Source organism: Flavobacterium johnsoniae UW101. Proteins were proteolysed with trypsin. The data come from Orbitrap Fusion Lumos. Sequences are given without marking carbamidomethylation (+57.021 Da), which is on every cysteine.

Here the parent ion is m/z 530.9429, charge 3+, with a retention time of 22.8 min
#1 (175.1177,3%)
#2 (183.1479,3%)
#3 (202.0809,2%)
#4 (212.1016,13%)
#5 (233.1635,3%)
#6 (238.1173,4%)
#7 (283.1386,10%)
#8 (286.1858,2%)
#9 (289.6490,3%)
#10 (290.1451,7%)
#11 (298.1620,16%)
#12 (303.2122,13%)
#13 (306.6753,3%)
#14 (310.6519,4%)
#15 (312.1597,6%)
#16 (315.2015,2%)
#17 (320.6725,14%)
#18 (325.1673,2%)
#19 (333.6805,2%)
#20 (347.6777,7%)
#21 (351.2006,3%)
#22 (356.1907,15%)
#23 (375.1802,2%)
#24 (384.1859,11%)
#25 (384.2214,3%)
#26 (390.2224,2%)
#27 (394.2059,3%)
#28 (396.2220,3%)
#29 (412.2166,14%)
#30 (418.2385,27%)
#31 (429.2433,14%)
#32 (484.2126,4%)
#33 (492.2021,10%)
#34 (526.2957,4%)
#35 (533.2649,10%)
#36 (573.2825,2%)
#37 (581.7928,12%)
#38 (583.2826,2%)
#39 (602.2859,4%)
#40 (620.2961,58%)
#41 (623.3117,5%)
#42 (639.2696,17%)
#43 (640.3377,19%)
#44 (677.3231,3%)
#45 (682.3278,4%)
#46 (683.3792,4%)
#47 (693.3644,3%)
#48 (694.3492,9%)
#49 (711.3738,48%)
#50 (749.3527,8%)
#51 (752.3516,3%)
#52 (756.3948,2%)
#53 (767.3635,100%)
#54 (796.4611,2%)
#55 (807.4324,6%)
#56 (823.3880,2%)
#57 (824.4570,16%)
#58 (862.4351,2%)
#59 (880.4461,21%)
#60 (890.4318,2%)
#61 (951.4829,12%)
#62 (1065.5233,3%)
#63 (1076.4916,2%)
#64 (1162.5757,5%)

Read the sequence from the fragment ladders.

Precursor m/z 530.9429 at 3+ works out to 1589.807 Da neutral mass.

With water plus a proton (19.018) as the starting point, the y ladder from the C-terminus reads:
y2 303.2122: +284.1944 = a gap (could be K + R, in either order)
y3 418.2385: +115.0263 = D
y4 533.2649: +115.0264 = D
y5 620.2961: +87.0312 = S
y6 767.3635: +147.0674 = F
y7 880.4461: +113.0826 = L/I
y8 951.4829: +71.0368 = A
y9 1065.5233: +114.0404 = N
y10 1162.5757: +97.0524 = P
Gap between the last y ion and the whole peptide (MH+): 428.24 = an open gap

From a start of one proton (1.007), the b ions read from the N-terminal end:
b? 315.2015: +314.1942 = a gap (could be K + W, in either order)
b? 429.2433: +114.0418 = N
b? 526.2957: +97.0524 = P
b? 640.3377: +114.0420 = N
b? 711.3738: +71.0361 = A
b? 824.4570: +113.0832 = L/I

Partial sequence: [314.1942]NPNALFSDD[284.1944]. Any L could be I.

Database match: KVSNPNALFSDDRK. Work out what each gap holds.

KVS accounts for the 314.1942 gap (calc. 314.195).
RK accounts for the 284.1944 gap (calc. 284.196).
The whole peptide comes to 1589.816 Da, against 1589.807 measured.

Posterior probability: 99%
Explained peaks:
  202.0809 int(SN)
  212.1016 int(NP)
  283.1386 int(PNA)
  286.1858 y2-NH3
  303.2122 y2
  310.6519 y5++
  312.1597 b6-NH3++
  315.2015 b3
  320.6725 b6++
  347.6777 b7-NH3++
  356.1907 b7++
  375.1802 y6-H2O++
  384.1859 y6++
  396.2220 int(PNAL)
  412.2166 b4-NH3
  418.2385 y3
  429.2433 b4
  526.2957 b5
  533.2649 y4
  573.2825 y10-NH3++
  581.7928 y10++
  602.2859 y5-H2O
  620.2961 y5
  623.3117 b6-NH3
  640.3377 b6
  682.3278 y12++
  683.3792 a7
  693.3644 b7-H2O
  694.3492 b7-NH3
  711.3738 b7
  749.3527 y6-H2O
  767.3635 y6
  796.4611 a8
  807.4324 b8-NH3
  824.4570 b8
  862.4351 y7-H2O
  880.4461 y7
  951.4829 y8
  1065.5233 y9
  1162.5757 y10